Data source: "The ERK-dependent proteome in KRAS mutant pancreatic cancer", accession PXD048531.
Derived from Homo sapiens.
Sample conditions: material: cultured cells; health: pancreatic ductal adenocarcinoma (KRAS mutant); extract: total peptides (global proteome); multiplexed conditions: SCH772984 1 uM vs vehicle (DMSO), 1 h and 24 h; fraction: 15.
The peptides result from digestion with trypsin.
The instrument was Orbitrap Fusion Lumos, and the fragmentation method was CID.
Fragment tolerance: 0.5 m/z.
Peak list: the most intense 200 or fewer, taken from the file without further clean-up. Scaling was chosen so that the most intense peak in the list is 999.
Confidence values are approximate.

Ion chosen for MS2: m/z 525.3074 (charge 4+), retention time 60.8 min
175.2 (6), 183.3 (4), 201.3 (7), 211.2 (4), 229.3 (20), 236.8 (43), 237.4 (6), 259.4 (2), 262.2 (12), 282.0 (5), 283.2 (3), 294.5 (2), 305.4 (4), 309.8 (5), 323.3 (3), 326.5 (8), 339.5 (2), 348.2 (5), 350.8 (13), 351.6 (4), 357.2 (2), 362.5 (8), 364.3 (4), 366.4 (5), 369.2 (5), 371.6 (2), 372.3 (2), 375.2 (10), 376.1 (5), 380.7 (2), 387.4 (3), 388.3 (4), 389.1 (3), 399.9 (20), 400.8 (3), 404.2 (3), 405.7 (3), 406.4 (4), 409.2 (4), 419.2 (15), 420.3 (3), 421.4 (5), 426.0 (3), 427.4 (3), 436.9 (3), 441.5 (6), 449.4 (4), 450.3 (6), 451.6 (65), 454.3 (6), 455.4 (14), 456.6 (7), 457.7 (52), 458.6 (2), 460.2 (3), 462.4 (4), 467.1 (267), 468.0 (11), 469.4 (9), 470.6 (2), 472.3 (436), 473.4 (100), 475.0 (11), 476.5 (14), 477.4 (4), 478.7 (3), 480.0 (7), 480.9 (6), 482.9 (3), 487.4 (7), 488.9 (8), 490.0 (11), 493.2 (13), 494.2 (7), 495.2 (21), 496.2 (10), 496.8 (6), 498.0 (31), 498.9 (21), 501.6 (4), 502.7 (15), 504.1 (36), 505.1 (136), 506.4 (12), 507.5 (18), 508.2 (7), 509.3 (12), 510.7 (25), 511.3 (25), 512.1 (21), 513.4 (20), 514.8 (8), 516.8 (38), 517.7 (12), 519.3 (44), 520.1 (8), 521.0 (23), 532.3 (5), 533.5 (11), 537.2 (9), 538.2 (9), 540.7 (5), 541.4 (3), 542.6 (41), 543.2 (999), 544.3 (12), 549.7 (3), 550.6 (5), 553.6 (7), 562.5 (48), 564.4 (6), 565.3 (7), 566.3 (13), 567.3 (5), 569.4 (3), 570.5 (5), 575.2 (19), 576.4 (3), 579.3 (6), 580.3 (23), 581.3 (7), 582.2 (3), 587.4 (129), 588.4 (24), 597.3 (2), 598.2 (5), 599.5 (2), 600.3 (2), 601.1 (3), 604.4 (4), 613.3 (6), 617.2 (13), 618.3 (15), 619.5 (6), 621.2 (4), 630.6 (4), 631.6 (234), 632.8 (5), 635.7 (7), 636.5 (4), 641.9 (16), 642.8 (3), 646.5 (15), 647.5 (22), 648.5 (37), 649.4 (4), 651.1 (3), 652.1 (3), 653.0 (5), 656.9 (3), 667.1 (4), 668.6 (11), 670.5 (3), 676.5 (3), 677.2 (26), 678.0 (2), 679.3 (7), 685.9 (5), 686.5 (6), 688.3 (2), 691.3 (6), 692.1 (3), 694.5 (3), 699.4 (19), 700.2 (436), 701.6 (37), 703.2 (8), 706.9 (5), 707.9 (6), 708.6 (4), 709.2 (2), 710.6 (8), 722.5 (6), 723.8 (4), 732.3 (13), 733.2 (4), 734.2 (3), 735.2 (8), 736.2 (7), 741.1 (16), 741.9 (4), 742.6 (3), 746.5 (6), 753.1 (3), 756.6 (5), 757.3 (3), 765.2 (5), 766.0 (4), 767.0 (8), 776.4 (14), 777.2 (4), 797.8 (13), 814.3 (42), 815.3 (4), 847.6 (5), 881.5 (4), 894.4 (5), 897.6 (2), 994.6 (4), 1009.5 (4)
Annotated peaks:
mz,ion
236.8,y4 2+
451.6,y11 3+
467.1,b9 3+
472.3,y4
473.4,y4 13C
505.1,b2
521.0,p-H2O 4+
543.2,b11 3+
587.4,y5
588.4,y5 13C
631.6,b8 2+
700.2,y6
Proposed peptides:
1) (tmtpro)-TVLQYRPVHIDPISR	confident, 99%
Modified residues: a TMTpro tag on the N-terminus; Formula: C89[13C]7H157N25[15N]2O25; Calculated monoisotopic mass: 2097.2019 Da; Error: -0.7 ppm; Bonds covered: 6 of 14; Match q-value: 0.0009